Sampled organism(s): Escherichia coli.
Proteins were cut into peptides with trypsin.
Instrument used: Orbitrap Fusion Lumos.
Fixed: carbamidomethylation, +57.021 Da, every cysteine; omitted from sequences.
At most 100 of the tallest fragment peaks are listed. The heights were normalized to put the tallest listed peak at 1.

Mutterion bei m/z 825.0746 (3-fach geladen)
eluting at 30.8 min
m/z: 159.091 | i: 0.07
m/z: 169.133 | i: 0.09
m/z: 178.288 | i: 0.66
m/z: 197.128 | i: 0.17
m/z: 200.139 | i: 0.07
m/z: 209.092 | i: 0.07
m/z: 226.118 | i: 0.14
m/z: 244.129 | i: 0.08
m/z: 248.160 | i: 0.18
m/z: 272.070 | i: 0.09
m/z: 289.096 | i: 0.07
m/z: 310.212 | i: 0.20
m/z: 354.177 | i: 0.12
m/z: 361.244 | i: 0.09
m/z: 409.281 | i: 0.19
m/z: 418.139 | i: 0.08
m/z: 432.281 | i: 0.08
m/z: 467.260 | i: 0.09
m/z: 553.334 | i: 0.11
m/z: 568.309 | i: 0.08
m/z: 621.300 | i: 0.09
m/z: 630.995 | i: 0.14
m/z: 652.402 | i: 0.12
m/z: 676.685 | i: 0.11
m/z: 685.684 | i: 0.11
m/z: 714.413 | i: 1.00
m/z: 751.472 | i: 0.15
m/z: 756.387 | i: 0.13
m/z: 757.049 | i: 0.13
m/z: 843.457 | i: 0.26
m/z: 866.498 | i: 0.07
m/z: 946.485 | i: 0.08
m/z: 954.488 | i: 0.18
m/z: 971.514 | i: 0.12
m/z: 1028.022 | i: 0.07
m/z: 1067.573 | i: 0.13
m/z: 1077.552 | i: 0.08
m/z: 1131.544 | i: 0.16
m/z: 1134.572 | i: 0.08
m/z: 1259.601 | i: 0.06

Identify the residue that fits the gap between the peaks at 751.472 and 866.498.
Subtraction gives 115.026, which matches the residue mass of aspartate (D) (115.027).

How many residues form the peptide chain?
Number of residues: 23.

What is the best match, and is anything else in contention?
1. DKPVIVVDGSGM[Oxidation]QCQEPANALTK (firm)

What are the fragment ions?
248.160 → y2
361.244 → y3
432.281 → y4
714.413 → y7
843.457 → y8
971.514 → y9
1131.544 → y10
1259.601 → y11
244.129 → b2
553.334 → b5
652.402 → b6
751.472 → b7
866.498 → b8
1067.573 → b11
954.488 → y9-NH3
621.300 → y11-H2O 2+
226.118 → b2-H2O
169.133 → internal-PV-CO
197.128 → internal-PV
289.096 → internal-QC
310.212 → internal-PVI
354.177 → internal-PANA
409.281 → internal-PVIV
418.139 → internal-CQE
467.260 → internal-PANAL
568.309 → internal-PANALT

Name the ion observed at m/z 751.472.
It is b7 at m/z 751.472: the first 7 residues (DKPVIVV), charge 1+.

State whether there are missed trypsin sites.
No.